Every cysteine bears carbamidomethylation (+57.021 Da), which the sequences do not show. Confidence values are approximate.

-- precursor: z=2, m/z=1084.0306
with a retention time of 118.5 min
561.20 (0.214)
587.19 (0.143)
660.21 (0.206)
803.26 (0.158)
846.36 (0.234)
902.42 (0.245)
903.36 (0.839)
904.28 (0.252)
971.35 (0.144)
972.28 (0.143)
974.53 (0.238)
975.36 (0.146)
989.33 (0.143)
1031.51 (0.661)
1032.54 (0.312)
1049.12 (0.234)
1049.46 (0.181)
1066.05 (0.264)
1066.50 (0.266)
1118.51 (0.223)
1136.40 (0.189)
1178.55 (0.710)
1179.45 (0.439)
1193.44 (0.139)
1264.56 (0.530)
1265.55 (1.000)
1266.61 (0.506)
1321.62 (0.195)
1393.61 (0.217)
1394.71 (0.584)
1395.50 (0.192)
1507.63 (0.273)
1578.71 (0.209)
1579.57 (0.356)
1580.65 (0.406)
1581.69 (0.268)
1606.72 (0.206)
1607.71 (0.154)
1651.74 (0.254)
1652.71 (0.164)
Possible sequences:
#1 GVDMLAWESFGAGWVTDVVK | confident
Modified residues: none
Chemical formula: C100H147N23O29S
Theoretical neutral mass: 2166.0456 Da
Share of listed intensity explained: 84%
Measured neutral mass: 2166.047 Da
Labelled peaks:
y5: 561.20
y6: 660.21
y7: 846.36
y8: 903.36
y9: 974.53
y10: 1031.51
y11: 1178.55
y12: 1265.55
y13: 1394.71
y14: 1580.65
y15: 1651.74
b6: 587.19
b8: 902.42
b9: 989.33
b10: 1136.40
b11: 1193.44
b12: 1264.56
b13: 1321.62
b14: 1507.63
b15: 1606.72
b9-H2O: 971.35
b10-H2O: 1118.51
a15: 1578.71
y8 isotope: 904.28
y9 isotope: 975.36
y10 isotope: 1032.54
y11 isotope: 1179.45
y12 isotope: 1266.61
y14 isotope: 1581.69
b15 isotope: 1607.71
y15 isotope: 1652.71

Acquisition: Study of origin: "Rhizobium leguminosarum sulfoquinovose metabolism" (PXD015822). The sample was prepared from Rhizobium cf. leguminosarum. Digestion: trypsin. The fragmentation method was CID, and the measurements were made on LTQ Orbitrap Elite. Expect fragment mass errors of up to 0.5 m/z.